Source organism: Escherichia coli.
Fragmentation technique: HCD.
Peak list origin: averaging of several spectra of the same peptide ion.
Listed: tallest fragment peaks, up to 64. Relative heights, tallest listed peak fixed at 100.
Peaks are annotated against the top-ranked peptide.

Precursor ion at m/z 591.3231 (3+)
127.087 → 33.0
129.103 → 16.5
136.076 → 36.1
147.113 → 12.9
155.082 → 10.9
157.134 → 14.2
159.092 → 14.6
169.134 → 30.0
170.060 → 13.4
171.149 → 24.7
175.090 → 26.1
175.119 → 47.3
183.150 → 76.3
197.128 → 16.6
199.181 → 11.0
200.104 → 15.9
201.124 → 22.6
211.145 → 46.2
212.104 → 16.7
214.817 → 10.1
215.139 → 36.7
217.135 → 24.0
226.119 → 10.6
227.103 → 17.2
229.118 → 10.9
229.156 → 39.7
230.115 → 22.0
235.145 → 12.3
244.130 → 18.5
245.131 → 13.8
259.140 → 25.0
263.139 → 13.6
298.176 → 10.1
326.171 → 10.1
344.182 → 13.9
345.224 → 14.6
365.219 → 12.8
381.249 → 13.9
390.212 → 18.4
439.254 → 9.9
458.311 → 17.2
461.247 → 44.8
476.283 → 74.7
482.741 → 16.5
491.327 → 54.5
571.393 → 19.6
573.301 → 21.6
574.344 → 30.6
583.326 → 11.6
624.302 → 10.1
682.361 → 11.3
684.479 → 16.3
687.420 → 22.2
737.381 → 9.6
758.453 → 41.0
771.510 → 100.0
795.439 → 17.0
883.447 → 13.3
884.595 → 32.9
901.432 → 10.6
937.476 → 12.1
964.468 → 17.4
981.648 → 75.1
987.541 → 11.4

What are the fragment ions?
175.119 (y1) | 200.104 (b2) | 259.140 (a3) | 390.212 (y3) | 461.247 (y4) | 574.344 (y5) | 687.420 (y6) | 758.453 (y7) | 901.432 (b9)

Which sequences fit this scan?
AQSLDSDALIALLASQR
Assignment confidence: very strong

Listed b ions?
b2 and b9.